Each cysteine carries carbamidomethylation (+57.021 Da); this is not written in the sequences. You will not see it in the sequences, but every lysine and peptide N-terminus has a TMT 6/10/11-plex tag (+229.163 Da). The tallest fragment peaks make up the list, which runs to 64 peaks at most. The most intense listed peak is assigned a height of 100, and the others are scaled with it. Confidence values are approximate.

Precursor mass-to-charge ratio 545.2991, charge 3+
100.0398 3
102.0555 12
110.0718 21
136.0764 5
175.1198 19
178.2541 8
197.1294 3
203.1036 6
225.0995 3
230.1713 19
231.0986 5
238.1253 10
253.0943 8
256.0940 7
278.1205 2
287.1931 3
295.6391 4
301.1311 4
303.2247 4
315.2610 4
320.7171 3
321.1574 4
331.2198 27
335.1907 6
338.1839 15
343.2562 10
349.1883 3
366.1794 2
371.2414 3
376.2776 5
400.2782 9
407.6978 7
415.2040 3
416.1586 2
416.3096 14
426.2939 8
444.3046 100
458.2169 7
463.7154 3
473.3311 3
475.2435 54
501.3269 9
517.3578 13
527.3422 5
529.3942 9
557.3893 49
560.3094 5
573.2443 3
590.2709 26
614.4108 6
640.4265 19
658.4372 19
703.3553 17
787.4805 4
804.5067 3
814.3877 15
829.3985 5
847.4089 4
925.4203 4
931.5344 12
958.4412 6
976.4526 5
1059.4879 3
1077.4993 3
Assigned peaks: none made
Best match: unassigned
Observed mass: 1632.875 Da

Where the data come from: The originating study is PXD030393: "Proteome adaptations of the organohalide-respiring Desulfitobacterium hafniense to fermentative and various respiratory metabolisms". Sample from Desulfitobacterium hafniense DCB-2. Sample details: strain: DCB-2; material: cells; extract: OFF-Gel peptide fraction; fraction: 05. The digest was prepared with trypsin. Instrument: Orbitrap Fusion Lumos, HCD.